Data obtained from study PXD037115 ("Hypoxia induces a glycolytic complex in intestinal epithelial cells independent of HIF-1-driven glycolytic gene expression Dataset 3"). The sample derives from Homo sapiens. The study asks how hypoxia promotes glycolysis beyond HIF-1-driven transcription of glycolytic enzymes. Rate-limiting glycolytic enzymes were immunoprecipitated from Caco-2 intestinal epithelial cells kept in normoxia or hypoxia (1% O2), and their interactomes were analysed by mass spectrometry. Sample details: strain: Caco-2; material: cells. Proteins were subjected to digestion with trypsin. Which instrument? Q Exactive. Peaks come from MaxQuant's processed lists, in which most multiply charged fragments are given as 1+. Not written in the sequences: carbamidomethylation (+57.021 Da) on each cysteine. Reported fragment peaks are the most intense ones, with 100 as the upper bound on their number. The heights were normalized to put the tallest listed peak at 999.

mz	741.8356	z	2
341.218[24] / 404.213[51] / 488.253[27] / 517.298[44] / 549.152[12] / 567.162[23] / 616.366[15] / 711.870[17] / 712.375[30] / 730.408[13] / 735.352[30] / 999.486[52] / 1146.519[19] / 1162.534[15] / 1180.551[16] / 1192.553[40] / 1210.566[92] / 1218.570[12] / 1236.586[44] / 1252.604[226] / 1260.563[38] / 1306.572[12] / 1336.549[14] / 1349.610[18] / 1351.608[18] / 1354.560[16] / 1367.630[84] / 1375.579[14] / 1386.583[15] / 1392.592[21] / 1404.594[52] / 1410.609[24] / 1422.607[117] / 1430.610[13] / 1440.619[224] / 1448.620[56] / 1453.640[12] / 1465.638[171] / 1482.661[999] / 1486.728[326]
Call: DDPSQSTNVLGEAK + a sodium ion in place of a proton (+21.982 Da) (site open), low
Fragment annotation:
precursor	1482.66
y13	1367.63
y4	404.21
y5	517.30
y6	616.37
b13	1336.55
y7	730.41